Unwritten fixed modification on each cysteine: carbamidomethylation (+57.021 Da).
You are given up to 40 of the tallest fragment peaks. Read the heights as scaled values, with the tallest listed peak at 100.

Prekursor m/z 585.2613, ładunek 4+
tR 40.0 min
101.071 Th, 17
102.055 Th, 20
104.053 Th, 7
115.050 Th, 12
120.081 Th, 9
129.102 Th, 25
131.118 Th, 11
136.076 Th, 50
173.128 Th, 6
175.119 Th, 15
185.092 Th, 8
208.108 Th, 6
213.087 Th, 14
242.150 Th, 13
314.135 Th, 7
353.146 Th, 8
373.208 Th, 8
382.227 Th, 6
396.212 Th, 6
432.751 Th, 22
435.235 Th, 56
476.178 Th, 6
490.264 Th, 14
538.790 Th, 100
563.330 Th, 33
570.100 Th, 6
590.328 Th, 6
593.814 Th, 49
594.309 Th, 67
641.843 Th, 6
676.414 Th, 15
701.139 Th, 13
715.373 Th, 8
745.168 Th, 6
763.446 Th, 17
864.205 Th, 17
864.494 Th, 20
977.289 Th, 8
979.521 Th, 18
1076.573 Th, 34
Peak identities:
- Imm-Q, 101.071
- Imm-E, 102.055
- Imm-M, 104.053
- b2, 115.050
- Imm-Y, 136.076
- y1, 175.119
- internal PD-CO, 185.092
- internal PD, 213.087
- internal IQ, 242.150
- internal PDT, 314.135
- y6(2+), 382.227
- y7(2+), 432.751
- y3, 435.235
- y8(2+), 490.264
- y9(2+), 538.790
- y4, 563.330
- y10-H2O(2+), 593.814
- y10-NH3(2+), 594.309
- y5, 676.414
- b7, 745.168
- y6, 763.446
- y7, 864.494
- y8, 979.521
- y9, 1076.573
Likeliest peptide: GGETSEMYLIQPDTSIKPYR, carrying an iron(III) ion in place of three protons (+52.911 Da) at an undetermined site
Probability correct: 90%
From protein: Fibrinogen beta chain (Fgb, Q8K0E8) | Position in protein: 238-257 | Species: Mus musculus | Precursor neutral mass: 2337.016 Da

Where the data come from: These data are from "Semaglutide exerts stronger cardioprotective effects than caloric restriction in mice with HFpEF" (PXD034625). The biological material was derived from Mus musculus. Experimental condition: material: blood plasma. The protease used was trypsin. Ions fragmented via HCD.